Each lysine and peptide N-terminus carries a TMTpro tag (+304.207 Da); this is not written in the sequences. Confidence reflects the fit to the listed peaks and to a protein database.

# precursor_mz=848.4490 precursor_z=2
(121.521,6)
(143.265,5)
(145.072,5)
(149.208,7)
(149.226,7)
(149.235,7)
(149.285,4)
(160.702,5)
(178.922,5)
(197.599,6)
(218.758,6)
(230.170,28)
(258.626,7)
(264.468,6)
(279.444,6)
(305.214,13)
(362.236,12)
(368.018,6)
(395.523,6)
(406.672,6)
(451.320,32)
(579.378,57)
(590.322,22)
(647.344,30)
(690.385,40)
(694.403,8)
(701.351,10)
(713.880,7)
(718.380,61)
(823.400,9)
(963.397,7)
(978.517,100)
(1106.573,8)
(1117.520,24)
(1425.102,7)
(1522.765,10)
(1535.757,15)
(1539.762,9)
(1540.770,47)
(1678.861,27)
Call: GNNGAP(+15.99)GNDGAK
Confidence: 70%
Other possibilities: anything else (prob. 30%)
Fragment assignments:
451.320,y1
579.378,y3
694.403,y4
978.517,y7
1106.573,y9
362.236,b1
590.322,b3
647.344,b4
718.380,b5
1117.520,b9
701.351,b5-17
690.385,a5
305.214,intact tag

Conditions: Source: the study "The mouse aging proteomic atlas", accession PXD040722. The sample was taken from Mus musculus. The digesting enzyme was trypsin. For these measurements the instrument was Orbitrap Fusion Lumos.